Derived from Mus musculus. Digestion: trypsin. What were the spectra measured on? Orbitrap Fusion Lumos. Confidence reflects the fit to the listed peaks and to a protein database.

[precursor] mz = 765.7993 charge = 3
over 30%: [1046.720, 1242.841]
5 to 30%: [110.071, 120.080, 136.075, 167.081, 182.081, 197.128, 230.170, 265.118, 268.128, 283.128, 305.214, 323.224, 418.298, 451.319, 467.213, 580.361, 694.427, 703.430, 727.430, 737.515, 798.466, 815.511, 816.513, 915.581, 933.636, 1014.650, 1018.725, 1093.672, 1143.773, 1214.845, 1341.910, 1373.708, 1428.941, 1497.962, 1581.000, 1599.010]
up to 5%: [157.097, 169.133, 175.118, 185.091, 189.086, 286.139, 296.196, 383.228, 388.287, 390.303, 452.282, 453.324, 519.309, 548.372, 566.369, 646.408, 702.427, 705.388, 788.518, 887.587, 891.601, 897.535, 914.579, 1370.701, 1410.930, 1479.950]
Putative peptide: [TMTpro]-K[TMTpro]PVIPVVSSTVLPSTY, confident
Formula: C95[13C]14H181N19[15N]4O29; Share of listed intensity explained: 58%; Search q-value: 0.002; Source protein: Phosphoinositide 3-kinase regulatory subunit 4 (Pik3r4, Q8VD65); Organism: Mus musculus; Specificity: one end was not made by the enzyme; Stretches of unproven order: P2-V3, S9-L12, P13-S14
Labelled peaks: 136.08 immonium Y, 157.10 int PS-CO, 167.08 int PS-H2O, 169.13 int PV-CO, 182.08 y1, 185.09 int PS, 189.09 int ST, 197.13 int PV, 265.12 y2-H2O, 268.13 int PST-H2O, 283.13 y2, 286.14 int PST, 296.20 int PVV, 305.21 whole tag, 383.23 int PVVS, 467.21 y4, 737.52 b1, 933.64 b3, 1018.73 a4, 1046.72 b4, 1143.77 b5, 1214.85 a6, 1242.84 b6, 1341.91 b7, 1410.93 b8-H2O, 1428.94 b8, 1497.96 b9-H2O, 1599.01 b10-H2O